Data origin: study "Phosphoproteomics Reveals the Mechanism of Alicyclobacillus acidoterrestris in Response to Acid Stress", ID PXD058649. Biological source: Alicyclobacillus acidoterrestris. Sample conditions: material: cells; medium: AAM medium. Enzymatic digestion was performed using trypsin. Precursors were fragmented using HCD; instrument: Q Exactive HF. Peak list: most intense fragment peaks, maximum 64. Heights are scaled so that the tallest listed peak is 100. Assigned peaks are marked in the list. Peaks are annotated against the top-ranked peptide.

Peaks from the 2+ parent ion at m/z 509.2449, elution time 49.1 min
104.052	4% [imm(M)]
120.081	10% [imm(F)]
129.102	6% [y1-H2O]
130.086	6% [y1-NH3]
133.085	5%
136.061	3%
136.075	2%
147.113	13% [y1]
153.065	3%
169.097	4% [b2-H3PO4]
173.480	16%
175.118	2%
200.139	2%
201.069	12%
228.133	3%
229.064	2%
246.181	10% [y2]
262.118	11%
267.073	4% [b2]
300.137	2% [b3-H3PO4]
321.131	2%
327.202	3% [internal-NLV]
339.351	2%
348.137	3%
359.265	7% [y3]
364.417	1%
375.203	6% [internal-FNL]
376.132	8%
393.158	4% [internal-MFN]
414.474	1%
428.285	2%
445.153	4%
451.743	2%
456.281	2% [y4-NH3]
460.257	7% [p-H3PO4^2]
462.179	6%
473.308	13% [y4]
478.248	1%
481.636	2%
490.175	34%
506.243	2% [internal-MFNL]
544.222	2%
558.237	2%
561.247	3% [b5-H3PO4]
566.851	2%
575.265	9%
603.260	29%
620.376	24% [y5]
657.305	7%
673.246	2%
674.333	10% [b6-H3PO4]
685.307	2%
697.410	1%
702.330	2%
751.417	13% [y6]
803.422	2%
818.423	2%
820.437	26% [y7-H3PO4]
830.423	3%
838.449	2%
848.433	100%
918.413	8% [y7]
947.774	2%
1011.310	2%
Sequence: VS[+79.9663]MFNLVK
Confidence: firm, 99%
Theoretical neutral mass: 1016.4766 Da | Precursor error: -1.3 ppm | Explained intensity: 38% | Cleavages seen: 7 of 7 | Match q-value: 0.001 | Taxon: Alicyclobacillus acidoterrestris | Measured neutral mass: 1016.475 Da | Order not fixed by the main ion series: none